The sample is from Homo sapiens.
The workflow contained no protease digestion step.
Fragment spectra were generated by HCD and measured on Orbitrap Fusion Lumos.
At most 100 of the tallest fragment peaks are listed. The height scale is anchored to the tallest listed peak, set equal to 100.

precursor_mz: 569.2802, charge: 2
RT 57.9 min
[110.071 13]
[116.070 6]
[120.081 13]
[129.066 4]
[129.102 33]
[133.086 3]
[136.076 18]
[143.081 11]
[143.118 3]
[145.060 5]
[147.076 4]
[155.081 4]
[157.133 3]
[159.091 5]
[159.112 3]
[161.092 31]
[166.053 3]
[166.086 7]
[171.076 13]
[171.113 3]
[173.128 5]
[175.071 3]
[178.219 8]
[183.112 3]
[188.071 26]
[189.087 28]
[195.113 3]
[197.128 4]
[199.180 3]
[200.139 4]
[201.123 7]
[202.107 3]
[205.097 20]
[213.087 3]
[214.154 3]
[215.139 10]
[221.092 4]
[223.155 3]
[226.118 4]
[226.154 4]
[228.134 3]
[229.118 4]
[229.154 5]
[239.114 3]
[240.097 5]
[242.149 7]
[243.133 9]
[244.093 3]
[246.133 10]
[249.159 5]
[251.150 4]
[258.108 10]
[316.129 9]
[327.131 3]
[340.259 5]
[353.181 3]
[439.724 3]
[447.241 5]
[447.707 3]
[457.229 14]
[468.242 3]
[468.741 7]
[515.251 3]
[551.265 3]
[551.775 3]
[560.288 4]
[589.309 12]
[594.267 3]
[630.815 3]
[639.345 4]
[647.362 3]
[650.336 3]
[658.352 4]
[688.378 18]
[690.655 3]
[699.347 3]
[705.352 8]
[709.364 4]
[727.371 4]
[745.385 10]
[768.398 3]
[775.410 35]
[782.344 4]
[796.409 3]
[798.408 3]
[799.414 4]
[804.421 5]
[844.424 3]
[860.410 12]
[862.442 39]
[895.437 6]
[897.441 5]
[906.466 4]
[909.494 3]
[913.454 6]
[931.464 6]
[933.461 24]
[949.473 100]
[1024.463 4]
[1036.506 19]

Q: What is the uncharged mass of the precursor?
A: 1136.546 Da, where the mass equals 2 times (m/z − 1.00728).

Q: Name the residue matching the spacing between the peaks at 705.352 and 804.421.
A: With a residue mass of 99.068, valine (V) matches the gap of 99.069.

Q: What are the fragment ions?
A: 949.47 = y8+, 862.44 = y7+, 775.41 = y6+, 161.09 = a2+, 189.09 = b2+, 933.46 = b9+, 205.10 = y1+, 1036.51 = y9+, 688.38 = y5+, 171.08 = b2-H2O+, 589.31 = y4+, 258.11 = b3-H2O+, 316.13 = y2-H2O+, 705.35 = b7+, 201.12 = internal-VE-CO, 931.46 = y8-H2O+, 159.09 = immonium W, 804.42 = b8+, 147.08 = internal-SS-CO, 229.12 = internal-VE, 353.18 = b7++, 175.07 = internal-SS, 844.42 = y7-H2O+

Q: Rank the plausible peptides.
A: TSSSSVRVEW, probability 99%

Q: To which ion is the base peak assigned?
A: The peak at m/z 949.473 is the ion y8+, which here means the last 8 residues (SSSVRVEW), charge 1+.